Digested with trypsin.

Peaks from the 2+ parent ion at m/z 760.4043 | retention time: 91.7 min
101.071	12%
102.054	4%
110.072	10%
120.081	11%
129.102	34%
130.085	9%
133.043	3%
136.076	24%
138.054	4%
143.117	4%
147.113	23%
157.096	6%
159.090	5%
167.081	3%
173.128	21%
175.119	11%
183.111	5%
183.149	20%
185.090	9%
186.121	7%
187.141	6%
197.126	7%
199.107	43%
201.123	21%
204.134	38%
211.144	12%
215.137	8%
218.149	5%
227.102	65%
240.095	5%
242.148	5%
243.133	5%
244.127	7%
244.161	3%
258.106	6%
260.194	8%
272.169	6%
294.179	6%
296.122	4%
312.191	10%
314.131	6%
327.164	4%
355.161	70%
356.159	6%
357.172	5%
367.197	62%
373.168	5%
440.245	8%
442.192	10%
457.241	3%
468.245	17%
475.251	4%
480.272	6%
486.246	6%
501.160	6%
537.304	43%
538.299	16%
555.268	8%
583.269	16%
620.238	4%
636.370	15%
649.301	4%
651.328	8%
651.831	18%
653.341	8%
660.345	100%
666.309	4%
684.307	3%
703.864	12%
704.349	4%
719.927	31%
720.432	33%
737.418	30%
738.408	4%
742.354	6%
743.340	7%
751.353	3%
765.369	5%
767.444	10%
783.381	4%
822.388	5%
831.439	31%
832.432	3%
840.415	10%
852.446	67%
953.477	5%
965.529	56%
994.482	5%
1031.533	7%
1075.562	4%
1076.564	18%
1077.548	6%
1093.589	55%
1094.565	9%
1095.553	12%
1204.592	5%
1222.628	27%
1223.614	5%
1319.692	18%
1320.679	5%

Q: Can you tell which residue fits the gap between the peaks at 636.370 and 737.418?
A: The separation is 101.048, consistent with threonine (T) at residue mass 101.048.

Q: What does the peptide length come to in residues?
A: Residues: 14.

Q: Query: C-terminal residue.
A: Lysine (K)

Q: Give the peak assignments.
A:
  147.113 y1
  204.134 y2
  367.197 y3
  537.304 y5
  636.370 y6
  737.418 y7
  852.446 y8
  965.529 y9
  1093.589 y10
  1222.628 y11
  1319.692 y12
  660.345 y12^2
  703.864 y13^2
  201.123 b2
  783.381 b7
  129.102 y1-H2O
  130.085 y1-NH3
  1076.564 y10-NH3
  651.831 y12-NH3^2
  183.111 b2-H2O
  651.328 b6-NH3
  173.128 a2
  157.096 int VG
  167.081 int SP-H2O
  185.090 int SP
  199.107 int PE-CO
  227.102 int PE
  240.095 int EQ-H2O
  242.148 int QI
  258.106 int EQ
  355.161 int PEQ
  373.168 int DTVG
  442.192 int SPEQ
  468.245 int PEQI
  583.269 int PEQID
  101.071 imm(Q)
  102.054 imm(E)
  136.076 imm(Y)

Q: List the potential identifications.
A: ISPEQIDTVGIYGK, probability 0.99

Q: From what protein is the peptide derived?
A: Galectin-8 (Lgals8, Q9JL15), residues 129 to 142.

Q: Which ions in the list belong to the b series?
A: b2 and b7.

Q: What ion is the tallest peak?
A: At m/z 660.345 the ion is y12^2, which denotes the last 12 residues (PEQIDTVGIYGK), charge 2+.

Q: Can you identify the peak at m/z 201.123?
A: m/z 201.123 is identified as b2, representing the first 2 residues (IS), charge 1+.